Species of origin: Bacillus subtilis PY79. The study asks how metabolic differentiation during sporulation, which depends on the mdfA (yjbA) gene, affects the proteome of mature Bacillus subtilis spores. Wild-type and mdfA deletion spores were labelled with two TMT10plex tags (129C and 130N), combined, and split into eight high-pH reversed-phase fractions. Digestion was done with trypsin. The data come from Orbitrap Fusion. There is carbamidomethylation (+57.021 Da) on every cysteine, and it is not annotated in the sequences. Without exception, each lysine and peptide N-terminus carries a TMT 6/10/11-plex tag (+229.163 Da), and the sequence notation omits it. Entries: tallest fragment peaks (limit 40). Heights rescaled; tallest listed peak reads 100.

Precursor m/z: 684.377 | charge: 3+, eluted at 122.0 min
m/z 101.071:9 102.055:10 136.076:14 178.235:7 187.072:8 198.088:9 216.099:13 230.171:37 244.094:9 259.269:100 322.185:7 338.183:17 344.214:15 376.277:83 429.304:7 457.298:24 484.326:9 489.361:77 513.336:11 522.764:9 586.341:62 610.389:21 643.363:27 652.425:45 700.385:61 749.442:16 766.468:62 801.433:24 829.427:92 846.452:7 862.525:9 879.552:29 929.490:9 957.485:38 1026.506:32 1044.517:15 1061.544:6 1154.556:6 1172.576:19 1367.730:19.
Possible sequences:
1. NIEGGEQSQLNYLK: 0.99
Mods: only the fixed ones | Chemical formula: C84[13C]8H149N21[15N]2O29 | Monoisotopic mass: 2050.1101 Da | Backbone bonds with an ion: 13 of 13 | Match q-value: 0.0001 | From protein: Glutamate--tRNA ligase (gltX, P22250) | Position in protein: 51-64 | Protein's organism: Bacillus subtilis | Order taken from the database: none
Fragment annotation:
y1	376.277
y2	489.361
y3	652.425
y4	766.468
y5	879.552
b1	344.214
b2	457.298
b3	586.341
b4	643.363
b5	700.385
b6	829.427
b7	957.485
b8	1044.517
b9	1172.576
y4-NH3	749.442
y5-NH3	862.525
b8-H2O	1026.506
a2	429.304
a6	801.433
a7	929.490
EG internal	187.072
QS-H2O internal	198.088
QS internal	216.099
EGG internal	244.094
Imm-Q	101.071
Imm-E	102.055
Imm-Y	136.076
tag ion	230.171